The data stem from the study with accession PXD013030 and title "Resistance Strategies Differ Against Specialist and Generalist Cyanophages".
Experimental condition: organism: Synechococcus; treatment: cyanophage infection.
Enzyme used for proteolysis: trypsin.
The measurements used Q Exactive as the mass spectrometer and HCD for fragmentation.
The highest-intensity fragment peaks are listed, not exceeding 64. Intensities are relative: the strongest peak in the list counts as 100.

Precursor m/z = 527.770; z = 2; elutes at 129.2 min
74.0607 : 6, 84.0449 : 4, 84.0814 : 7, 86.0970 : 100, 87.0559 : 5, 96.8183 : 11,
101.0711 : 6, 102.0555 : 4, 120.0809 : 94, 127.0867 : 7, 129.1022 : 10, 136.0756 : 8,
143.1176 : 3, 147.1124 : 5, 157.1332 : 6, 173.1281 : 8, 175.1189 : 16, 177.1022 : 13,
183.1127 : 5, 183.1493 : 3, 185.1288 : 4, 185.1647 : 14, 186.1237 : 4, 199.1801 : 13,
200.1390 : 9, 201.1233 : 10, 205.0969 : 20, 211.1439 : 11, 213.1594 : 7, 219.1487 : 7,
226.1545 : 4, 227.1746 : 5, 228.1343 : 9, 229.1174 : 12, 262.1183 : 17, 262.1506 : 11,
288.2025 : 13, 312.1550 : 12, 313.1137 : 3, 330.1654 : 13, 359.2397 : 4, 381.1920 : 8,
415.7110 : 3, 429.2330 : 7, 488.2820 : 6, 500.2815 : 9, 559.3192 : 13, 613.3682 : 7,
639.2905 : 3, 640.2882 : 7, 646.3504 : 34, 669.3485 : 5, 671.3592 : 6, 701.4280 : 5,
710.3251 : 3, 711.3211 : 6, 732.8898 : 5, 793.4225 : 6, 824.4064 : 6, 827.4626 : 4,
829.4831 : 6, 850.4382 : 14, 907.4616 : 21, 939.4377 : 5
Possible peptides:
  FGGFSAEALR (99%)
Modified residues: none
Calculated mass: 1053.5243 Da
Share of listed intensity explained: 54%
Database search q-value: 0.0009
Observed mass: 1053.525 Da
Order not fixed by the main ion series: none
Peak annotations:
| m/z | ion |
|---|---|
| 175.1189 | y(1) |
| 288.2025 | y(2) |
| 359.2397 | y(3) |
| 488.2820 | y(4) |
| 559.3192 | y(5) |
| 646.3504 | y(6) |
| 793.4225 | y(7) |
| 850.4382 | y(8) |
| 907.4616 | y(9) |
| 205.0969 | b(2) |
| 262.1183 | b(3) |
| 177.1022 | a(2) |
| 157.1332 | AL-CO internal |
| 185.1288 | AL internal |
| 84.0449 | E-H2O immonium |
| 86.0970 | L/I immonium |
| 102.0555 | E immonium |
| 120.0809 | F immonium |